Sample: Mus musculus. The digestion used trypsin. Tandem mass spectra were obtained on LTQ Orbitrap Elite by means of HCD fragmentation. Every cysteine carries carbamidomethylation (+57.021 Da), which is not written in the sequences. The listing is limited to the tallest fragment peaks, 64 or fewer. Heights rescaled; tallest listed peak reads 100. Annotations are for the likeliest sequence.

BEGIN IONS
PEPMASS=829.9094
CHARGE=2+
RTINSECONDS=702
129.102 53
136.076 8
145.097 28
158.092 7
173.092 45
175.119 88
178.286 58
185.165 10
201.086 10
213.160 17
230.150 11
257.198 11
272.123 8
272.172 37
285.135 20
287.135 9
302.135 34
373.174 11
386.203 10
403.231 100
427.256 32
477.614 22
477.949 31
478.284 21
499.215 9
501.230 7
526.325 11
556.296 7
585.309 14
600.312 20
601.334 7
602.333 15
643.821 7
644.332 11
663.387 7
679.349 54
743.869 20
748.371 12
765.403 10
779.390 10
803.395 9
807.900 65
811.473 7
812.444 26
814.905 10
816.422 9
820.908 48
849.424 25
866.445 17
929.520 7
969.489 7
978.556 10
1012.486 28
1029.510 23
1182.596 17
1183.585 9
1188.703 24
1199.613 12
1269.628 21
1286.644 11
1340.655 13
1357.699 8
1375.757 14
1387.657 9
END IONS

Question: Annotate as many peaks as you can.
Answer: 175.12 [y1], 272.17 [y2], 602.33 [y5], 765.40 [y6], 866.45 [y7], 1029.51 [y8], 1199.61 [y10], 600.31 [y10²⁺], 1286.64 [y11], 643.82 [y11²⁺], 1357.70 [y12], 679.35 [y12²⁺], 743.87 [y13²⁺], 779.39 [y14²⁺], 173.09 [b2], 302.14 [b3], 373.17 [b4], 1387.66 [b13], 158.09 [y1-NH3], 585.31 [y5-NH3], 748.37 [y6-NH3], 849.42 [y7-NH3], 1012.49 [y8-NH3], 1182.60 [y10-NH3], 1269.63 [y11-NH3], 1340.66 [y12-NH3], 499.22 [b6-H2O], 145.10 [a2], 820.91 [p-H2O²⁺], 201.09 [int AE], 272.12 [int AEA], 136.08 [imm Y]

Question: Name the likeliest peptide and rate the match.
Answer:
#1 TAEASGLYTYSSRPR, 99%